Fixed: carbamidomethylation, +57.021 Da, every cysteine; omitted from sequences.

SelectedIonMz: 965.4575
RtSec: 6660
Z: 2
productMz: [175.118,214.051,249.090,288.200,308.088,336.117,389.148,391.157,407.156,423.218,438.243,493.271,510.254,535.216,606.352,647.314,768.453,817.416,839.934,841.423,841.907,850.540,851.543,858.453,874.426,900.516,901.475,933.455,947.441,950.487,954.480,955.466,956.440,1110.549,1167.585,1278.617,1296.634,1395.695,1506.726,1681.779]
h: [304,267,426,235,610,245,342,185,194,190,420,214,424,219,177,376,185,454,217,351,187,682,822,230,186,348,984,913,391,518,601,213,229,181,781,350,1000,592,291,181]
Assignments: 423.22 [y3], 510.25 [y4], 647.31 [y5], 817.42 [y7], 954.48 [y8], 1110.55 [y10], 1167.59 [y11], 1296.63 [y12], 1395.70 [y13], 841.42 [y16^2+], 249.09 [b2], 336.12 [b3], 407.16 [b4], 535.22 [b5], 1278.62 [y12-H2O], 1506.73 [y14-NH3], 389.15 [b4-H2O], 933.46 [p-CH4SO^2+], 956.44 [p-H2O^2+]
Match: TM[Oxidation]SAQVEGGVHGLHSFEK
Est. probability: 0.99
Modified residues: oxidation on M2
Calculated mass: 1928.9051 Da
Explained intensity: 52%
Bonds covered: 12 of 17
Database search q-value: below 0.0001
Protein: Inosine-5'-monophosphate dehydrogenase 1b (impdh1b, Q5RGV1)
Location: 494-511
Taxon: Danio rerio
Measured neutral mass: 1928.900 Da
Order taken from the database: T1-M2, G9-V10, G12-L13, F16-K18

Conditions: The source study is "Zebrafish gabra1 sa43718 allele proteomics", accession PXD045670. The sample is from Danio rerio. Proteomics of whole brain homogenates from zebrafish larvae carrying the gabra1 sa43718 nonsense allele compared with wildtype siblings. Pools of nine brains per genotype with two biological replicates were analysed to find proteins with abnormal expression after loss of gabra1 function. Recorded for this sample: material: whole brain homogenate. Enzymatic digestion was performed using trypsin. Spectrometer: Q Exactive.